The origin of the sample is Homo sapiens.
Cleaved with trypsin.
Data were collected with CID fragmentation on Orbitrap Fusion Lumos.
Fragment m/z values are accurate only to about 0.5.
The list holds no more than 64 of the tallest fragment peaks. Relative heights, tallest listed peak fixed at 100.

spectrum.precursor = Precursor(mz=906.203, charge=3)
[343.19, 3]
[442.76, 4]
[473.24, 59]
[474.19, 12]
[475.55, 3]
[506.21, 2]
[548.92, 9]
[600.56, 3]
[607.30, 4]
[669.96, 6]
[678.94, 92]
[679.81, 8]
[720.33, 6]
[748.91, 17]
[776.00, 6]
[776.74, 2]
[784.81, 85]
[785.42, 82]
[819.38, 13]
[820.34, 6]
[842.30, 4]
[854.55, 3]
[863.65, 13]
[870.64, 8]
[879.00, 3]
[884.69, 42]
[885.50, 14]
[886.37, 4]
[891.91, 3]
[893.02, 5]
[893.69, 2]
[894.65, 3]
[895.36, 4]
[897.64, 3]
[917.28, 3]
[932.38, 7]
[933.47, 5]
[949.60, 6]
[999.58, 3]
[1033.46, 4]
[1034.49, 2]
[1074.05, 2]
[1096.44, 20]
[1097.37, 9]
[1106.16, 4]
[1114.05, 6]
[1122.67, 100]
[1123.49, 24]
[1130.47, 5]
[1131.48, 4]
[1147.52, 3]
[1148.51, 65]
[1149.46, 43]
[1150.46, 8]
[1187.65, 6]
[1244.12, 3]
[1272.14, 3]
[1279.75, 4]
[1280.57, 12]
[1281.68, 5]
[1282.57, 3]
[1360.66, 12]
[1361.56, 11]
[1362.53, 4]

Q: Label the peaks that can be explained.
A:
- 473.24: y2
- 678.94: y8 2+
- 784.81: y10 2+
- 842.30: y11 2+
- 893.02: y12 2+
- 949.60: y13 2+
- 1106.16: y16 2+
- 1187.65: y17 2+
- 343.19: b1
- 506.21: b2
- 607.30: b3
- 720.33: b4
- 819.38: b5
- 932.38: b6
- 1033.46: b7
- 1148.51: b8
- 1360.66: b10
- 1122.67: b16 2+
- 748.91: b16 3+
- 1130.47: b8-H2O
- 474.19: y2 isotope
- 820.34: b5 isotope
- 933.47: b6 isotope
- 1034.49: b7 isotope
- 1131.48: b8-H2O isotope
- 1149.46: b8 isotope
- 1361.56: b10 isotope

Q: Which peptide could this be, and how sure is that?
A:
- [TMT6plex]-LYTLVLTDPDAPSRK[TMT6plex]DPK[TMT6plex] (prob. 0.99)

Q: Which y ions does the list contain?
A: y2, y8, y10, y11, y12, y13, y16 and y17.

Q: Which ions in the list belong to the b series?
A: b1, b2, b3, b4, b5, b6, b7, b8, b10 and b16.